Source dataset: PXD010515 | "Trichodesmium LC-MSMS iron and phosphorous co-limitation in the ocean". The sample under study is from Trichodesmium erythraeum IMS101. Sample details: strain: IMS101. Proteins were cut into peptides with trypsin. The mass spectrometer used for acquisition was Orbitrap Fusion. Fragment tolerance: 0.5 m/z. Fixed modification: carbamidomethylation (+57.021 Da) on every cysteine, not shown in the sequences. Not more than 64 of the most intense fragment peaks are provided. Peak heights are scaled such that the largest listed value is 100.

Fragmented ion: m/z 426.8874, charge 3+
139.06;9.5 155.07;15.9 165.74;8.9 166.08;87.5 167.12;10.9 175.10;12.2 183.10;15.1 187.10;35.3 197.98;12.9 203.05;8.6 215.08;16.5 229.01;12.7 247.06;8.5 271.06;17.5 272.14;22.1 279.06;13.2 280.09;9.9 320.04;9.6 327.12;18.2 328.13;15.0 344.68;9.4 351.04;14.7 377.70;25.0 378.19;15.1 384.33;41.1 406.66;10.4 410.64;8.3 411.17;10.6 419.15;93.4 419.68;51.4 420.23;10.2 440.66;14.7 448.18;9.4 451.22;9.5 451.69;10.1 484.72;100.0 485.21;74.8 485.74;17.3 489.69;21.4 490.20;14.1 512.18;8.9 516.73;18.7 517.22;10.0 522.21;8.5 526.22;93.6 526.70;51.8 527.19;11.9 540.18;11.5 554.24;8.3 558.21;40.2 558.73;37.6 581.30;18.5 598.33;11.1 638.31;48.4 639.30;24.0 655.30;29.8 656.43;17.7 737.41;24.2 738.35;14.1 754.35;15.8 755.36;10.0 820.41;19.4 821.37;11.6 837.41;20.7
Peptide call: VM[Oxidation]MM[Oxidation]VGGLRPR
Estimated confidence: fairly confident
Modifications: oxidation on M2 and oxidation on M4
Error: -0.2 ppm
Intensity explained: 13%
Cleavages seen: 7 of 10
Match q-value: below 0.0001
From protein: Nitrogenase protein alpha chain (nifD, O84929)
Location: 353-363
Species: Trichodesmium erythraeum
Identified fragments:
175.10,y1
272.14,y2
598.33,y5
655.30,y6
754.35,y7
377.70,y7²⁺
451.22,y8²⁺
516.73,y9²⁺
247.06,b2
411.17,y3-NH3
229.01,b2-H2O
755.36,y7 iso1